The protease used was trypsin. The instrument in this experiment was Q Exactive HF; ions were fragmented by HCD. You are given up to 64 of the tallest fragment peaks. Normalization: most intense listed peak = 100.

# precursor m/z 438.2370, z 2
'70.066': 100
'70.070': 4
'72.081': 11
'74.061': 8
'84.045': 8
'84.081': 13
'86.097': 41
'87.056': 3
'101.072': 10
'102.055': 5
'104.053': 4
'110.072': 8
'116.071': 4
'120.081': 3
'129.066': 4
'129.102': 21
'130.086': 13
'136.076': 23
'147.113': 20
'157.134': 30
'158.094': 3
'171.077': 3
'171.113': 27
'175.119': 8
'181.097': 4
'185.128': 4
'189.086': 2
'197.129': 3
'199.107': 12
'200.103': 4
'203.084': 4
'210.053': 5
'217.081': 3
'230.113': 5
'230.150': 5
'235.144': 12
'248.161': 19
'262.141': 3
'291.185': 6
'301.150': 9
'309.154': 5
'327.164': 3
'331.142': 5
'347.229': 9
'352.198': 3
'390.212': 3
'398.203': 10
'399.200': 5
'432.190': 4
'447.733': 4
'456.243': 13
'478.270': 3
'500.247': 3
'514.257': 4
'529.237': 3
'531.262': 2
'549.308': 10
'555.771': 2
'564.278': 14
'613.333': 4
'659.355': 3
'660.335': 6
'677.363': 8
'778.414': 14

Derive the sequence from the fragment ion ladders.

The 2+ precursor at m/z 438.2370 corresponds to a neutral mass of 874.459 Da.

Here is the y series, read from the C-terminus and starting from water plus a proton (19.018):
y1 147.113: +128.095 = K
y2 248.161: +101.048 = T
y3 347.229: +99.068 = V
y4 478.270: +131.041 = M
y5 549.308: +71.038 = A
y6 677.363: +128.055 = Q
y7 778.414: +101.051 = T
Spacing between the final y ion and MH+: 97.05 = P

We read the b series from the N-terminus, starting from a proton (1.007):
b2 199.107: +198.100 = maybe P + T; order not shown
b3 327.164: +128.057 = Q
b4 398.203: +71.039 = A

The matched peptide is PTQAMVTK, calculated mass 874.458 Da.

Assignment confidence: confident
Peak assignments:
- imm P, 70.07
- imm V, 72.08
- imm T, 74.06
- imm Q-NH3, 84.05
- imm K-NH3, 84.08
- imm Q, 101.07
- imm M, 104.05
- y1-H2O, 129.10
- y1-NH3, 130.09
- y1, 147.11
- a2, 171.11
- b2-H2O, 181.10
- b2, 199.11
- int QA, 200.10
- int AM, 203.08
- int TQ, 230.11
- y2-H2O, 230.15
- y2, 248.16
- int TQA, 301.15
- b3-H2O, 309.15
- b3, 327.16
- int QAM, 331.14
- y3, 347.23
- b4, 398.20
- int TQAM, 432.19
- y4, 478.27
- y5, 549.31
- y6-H2O, 659.36
- y6-NH3, 660.34
- y6, 677.36
- y7, 778.41